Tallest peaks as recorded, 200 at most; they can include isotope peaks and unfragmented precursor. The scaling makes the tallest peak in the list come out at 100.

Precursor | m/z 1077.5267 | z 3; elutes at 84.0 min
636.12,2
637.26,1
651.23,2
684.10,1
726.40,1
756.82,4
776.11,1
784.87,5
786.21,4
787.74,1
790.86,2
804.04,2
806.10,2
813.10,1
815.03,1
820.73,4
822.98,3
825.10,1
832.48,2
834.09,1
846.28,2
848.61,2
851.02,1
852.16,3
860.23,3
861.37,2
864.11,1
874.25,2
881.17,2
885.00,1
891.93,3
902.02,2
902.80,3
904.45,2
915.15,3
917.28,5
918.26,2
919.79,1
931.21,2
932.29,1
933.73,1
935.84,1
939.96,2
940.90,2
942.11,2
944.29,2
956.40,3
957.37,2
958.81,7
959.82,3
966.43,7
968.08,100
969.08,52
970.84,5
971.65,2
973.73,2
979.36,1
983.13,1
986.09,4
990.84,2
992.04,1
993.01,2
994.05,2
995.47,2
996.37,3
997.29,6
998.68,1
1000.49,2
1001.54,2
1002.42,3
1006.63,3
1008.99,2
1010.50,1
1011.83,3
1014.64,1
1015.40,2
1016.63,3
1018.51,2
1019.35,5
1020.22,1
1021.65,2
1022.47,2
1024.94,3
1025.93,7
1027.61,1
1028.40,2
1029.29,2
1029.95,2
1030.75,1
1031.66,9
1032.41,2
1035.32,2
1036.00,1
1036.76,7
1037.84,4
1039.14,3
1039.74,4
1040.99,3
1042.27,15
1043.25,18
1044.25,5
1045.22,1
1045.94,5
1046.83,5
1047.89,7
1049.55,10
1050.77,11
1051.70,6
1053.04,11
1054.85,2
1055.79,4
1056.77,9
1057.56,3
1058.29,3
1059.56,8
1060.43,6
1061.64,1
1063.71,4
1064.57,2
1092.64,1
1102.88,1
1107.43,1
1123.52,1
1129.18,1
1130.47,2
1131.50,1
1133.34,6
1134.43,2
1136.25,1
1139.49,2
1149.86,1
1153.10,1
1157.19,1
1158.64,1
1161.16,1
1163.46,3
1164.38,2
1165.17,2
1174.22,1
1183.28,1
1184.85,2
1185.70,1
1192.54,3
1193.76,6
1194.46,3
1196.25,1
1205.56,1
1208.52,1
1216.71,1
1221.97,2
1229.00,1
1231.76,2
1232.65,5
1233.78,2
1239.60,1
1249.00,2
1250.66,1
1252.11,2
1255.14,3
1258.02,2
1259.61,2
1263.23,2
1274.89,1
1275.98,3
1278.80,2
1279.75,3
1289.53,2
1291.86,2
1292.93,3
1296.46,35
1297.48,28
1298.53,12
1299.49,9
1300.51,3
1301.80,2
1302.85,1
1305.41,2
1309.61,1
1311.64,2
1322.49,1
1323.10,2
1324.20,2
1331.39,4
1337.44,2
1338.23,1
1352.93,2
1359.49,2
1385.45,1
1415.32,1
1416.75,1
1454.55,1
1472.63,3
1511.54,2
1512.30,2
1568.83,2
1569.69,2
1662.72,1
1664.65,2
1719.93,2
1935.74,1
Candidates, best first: none found
Observed mass: 3229.558 Da

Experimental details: The protein sample was treated with trypsin for digestion. For these spectra the fragmentation method was CID. Expect fragment mass errors of up to 0.5 m/z.